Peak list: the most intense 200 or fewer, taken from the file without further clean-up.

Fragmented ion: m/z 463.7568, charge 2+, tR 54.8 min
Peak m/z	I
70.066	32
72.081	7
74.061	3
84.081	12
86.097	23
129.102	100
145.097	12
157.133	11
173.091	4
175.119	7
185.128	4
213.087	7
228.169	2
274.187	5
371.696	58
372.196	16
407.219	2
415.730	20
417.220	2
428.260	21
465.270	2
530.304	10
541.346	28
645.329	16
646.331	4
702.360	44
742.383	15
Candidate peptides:
1. LAPDINQR (0.99)
Modifications: none; Mass error: +1.0 ppm; Matched intensity: 44%; Cleavages seen: 6 of 7; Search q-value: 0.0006; Protein: Uracil phosphoribosyltransferase (upp, Q88PV2); Observed mass: 925.499 Da
Peak assignments:
* 371.70 = y6++
* 70.07 = immonium P
* 86.10 = immonium L/I
* 645.33 = y5+
* 372.20 = y6++ 13C
* 742.38 = y6+
* 157.13 = a2+
* 530.30 = y4+
* 175.12 = y1+
* 213.09 = PD internal
* 646.33 = y5+ 13C
* 185.13 = b2+
* 407.22 = y7++
* 417.22 = y3+

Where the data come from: In terms of species, the sample is from Pseudomonas putida KT2440. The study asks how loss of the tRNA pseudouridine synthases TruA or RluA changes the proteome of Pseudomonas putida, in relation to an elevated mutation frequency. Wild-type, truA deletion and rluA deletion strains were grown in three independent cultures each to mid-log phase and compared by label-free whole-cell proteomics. Sample details: strain: PaW85 (KT2440 isogenic); material: whole cells; genotype: truA deletion; medium: M9 glucose + casamino acids; time: mid-log phase. Digested with trypsin. What were the spectra measured on? LTQ Orbitrap XL.